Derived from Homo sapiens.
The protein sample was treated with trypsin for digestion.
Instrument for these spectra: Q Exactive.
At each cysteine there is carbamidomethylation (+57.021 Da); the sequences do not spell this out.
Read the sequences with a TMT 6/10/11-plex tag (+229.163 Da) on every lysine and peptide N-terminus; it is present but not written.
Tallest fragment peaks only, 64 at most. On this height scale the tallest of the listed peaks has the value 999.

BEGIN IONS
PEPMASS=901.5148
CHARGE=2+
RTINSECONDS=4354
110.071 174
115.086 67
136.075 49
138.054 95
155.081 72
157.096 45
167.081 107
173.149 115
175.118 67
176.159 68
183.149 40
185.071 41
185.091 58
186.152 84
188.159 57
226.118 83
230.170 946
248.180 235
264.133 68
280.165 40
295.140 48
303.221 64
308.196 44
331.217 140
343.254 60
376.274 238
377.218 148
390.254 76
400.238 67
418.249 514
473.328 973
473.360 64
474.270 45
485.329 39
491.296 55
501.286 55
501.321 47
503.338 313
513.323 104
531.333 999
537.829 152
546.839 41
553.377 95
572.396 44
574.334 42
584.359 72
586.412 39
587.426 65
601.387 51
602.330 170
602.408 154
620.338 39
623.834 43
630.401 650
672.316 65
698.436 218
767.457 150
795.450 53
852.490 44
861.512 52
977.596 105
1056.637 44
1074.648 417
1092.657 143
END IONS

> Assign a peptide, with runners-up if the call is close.
TSLVPPLS(ph)PQPK
Confidence: 99%

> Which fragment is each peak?
376.274 (y_1), 473.328 (y_2), 601.387 (y_3), 698.436 (y_4), 331.217 (b_1), 418.249 (b_2), 531.333 (b_3), 630.401 (b_4), 584.359 (y_3-17), 767.457 (y_5-98), 977.596 (y_7-98), 1074.648 (y_8-98), 537.829 (y_8-98^2), 400.238 (b_2-18), 513.323 (b_3-18), 303.221 (a_1), 390.254 (a_2), 503.338 (a_3), 602.408 (a_4), 226.118 (int(PQ)), 308.196 (int(PPL)), 230.170 (tag ion)

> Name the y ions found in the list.
y1, y2, y3 and y4.

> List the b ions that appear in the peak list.
b1, b2, b3 and b4.

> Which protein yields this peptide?
Ras-associated and pleckstrin homology domains-containing protein 1 (RAPH1, Q70E73), residues 603 to 614.